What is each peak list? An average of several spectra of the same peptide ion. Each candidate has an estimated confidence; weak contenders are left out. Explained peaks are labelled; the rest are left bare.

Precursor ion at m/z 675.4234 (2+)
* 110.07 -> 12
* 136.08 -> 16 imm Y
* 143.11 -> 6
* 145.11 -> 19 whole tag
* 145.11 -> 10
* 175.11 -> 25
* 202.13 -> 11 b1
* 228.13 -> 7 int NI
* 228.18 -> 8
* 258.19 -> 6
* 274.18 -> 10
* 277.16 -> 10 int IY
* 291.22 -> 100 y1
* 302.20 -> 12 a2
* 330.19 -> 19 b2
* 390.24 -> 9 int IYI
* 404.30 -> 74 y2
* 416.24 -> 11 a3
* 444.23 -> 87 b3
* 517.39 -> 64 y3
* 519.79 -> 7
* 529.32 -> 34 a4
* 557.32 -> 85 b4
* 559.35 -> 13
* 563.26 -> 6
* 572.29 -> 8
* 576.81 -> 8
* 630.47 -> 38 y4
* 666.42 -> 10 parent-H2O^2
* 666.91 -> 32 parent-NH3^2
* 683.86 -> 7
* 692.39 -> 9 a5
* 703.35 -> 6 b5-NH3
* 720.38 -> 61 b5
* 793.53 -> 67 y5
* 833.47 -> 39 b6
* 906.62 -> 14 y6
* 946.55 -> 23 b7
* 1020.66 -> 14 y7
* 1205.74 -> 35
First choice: [+144.1021]-GQNIYILLK[+144.1021]
ID confidence: 99%
Other candidates: n/a
Mods: an iTRAQ 4-plex tag on the N-terminus and an iTRAQ 4-plex tag on K9
Bond coverage: 8 of 8
Stretches of unproven order: none

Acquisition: The analysed material came from Plasmodium falciparum. Method used for fragmentation: HCD.